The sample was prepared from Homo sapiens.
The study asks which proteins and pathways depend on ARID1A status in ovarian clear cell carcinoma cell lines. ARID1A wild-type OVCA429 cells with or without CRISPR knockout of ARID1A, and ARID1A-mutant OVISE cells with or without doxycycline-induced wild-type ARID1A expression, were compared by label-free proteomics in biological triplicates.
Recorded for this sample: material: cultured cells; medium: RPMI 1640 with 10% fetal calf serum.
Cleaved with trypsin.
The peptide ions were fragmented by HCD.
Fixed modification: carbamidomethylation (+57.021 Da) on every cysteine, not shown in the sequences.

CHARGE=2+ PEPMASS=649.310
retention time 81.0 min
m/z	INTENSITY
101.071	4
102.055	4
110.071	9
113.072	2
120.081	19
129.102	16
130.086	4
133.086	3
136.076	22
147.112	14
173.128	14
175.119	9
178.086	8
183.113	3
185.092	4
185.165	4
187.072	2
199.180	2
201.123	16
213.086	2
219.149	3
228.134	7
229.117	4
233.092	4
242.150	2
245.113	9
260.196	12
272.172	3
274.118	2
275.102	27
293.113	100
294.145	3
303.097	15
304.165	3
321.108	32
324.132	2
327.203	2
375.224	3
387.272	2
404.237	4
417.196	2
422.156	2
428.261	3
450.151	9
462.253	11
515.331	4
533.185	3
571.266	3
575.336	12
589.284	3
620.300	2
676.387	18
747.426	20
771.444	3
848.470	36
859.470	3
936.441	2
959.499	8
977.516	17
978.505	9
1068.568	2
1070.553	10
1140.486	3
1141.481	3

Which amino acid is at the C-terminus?
Lysine, written K.

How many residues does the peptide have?
11 amino acid residues.

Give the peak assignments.
147.112 = y(1) +K; 260.196 = y(2) +I; 375.224 = y(3) +D; 462.253 = y(4) +S; 575.336 = y(5) +L; 676.387 = y(6) +T; 747.426 = y(7) +A; 848.470 = y(8) +T; 977.516 = y(9) +E; 321.108 = b(2) +[+42.0106]-DY; 450.151 = b(3) +E; 129.102 = y(1)-H2O; 130.086 = y(1)-NH3; 959.499 = y(9)-H2O; 303.097 = b(2)-H2O; 533.185 = b(4)-H2O; 293.113 = a(2); 422.156 = a(3); 173.128 = internal LS-CO; 183.113 = internal LS-H2O; 201.123 = internal LS; 229.117 = internal DI; 417.196 = internal TLSD; 102.055 = immonium E; 136.076 = immonium Y

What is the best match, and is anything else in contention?
[+42.0106]-DYETATLSDIK
ID confidence: very strong, 99%